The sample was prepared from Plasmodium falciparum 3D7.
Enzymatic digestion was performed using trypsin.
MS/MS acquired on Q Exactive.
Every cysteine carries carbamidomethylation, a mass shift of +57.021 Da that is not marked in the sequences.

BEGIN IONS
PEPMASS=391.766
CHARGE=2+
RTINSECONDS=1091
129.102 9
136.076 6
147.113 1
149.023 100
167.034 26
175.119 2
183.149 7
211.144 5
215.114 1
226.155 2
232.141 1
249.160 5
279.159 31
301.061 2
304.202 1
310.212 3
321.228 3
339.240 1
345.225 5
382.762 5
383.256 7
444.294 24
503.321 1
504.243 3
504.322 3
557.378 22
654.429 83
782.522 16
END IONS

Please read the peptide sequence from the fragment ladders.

The precursor, m/z 391.766 with charge state 2+, has neutral mass 781.517 Da.

y ladder (C-terminus first), start = water + proton (19.018):
y1 175.119: +156.101 = R
y2 232.141: +57.022 = G
y3 345.225: +113.084 = L/I
y4 444.294: +99.069 = V
y5 557.378: +113.084 = L/I
y6 654.429: +97.051 = P
MH+ minus the last y ion: 128.10 = K

Take a proton (1.007) as the start and read the b series from the N-terminus:
b2 226.155: +225.148 = a gap that may be K + P (this step gives no order)
b3 339.240: +113.085 = L/I

This spectrum was matched to KPIVIGR, which has a computed mass of 781.517 Da. These steps cannot tell L from I.

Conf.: 99%
Fragment annotation: 175.12 [y1]; 211.14 [b4-NH3++]; 215.11 [y2-NH3]; 226.16 [b2]; 232.14 [y2]; 310.21 [internal PIV]; 321.23 [b3-H2O]; 339.24 [b3]; 345.23 [y3]; 382.76 [parent-H2O++]; 383.26 [parent-NH3++]; 444.29 [y4]; 557.38 [y5]; 654.43 [y6]; 782.52 [parent]